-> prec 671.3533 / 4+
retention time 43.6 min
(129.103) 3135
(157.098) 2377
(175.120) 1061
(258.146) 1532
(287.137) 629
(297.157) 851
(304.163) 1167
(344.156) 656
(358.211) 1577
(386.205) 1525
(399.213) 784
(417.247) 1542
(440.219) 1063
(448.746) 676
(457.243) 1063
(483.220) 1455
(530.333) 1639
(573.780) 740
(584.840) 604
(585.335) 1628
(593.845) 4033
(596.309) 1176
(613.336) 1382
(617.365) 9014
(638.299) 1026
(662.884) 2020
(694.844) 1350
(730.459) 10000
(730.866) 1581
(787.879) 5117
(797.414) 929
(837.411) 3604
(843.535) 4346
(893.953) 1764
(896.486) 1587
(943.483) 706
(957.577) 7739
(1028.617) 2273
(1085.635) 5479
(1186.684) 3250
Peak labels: y1 175.120; b7^2 399.213; b8^2 448.746; y10^2 573.780; y16^3 596.309; y11^2 638.299; y12^2 694.844; y14^2 787.879; b7 797.414; y15^2 837.411; y16^2 893.953; b8 896.486; y17^2 943.483
Plausible peptides:
* TKENPVQVLVDALENSGPREETTR (0.90)
Formula: C112H188N34O42 | Precursor mass error: +8.2 ppm | Intensity explained: 22% | Cleavages seen: 8 of 23 | Protein: Small ribosomal subunit protein uS7 (rps7, Q6LXI3) | Taxon: Methanococcus maripaludis | Neutral mass: 2681.384 Da | Order taken from the database: T1-Q7, D11-A12, N15-T23
Probable second peptide in the scan: GVTGANLLSLLER, 2+, precursor 671.89. Ions: b2 157.098; b3 258.146; y2 304.163; b5 386.205; y3 417.247; y4 530.333; b7 613.336; y5 617.365; y7 843.535; y8 957.577; y9 1028.617; y10 1085.635; y11 1186.684

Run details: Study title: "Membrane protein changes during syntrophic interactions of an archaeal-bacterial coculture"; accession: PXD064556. The study covers Nitratidesulfovibrio vulgaris str. Hildenborough and Methanococcus maripaludis S2. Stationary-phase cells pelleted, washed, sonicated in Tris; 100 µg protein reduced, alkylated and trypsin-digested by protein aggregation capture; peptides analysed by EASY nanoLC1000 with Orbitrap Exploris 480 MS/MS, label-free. Sample conditions: material: whole cells; medium: CCMA medium, anaerobic, 37 °C; time: stationary phase. Digest: trypsin. The measurements used Orbitrap Exploris 480 as the mass spectrometer and HCD for fragmentation.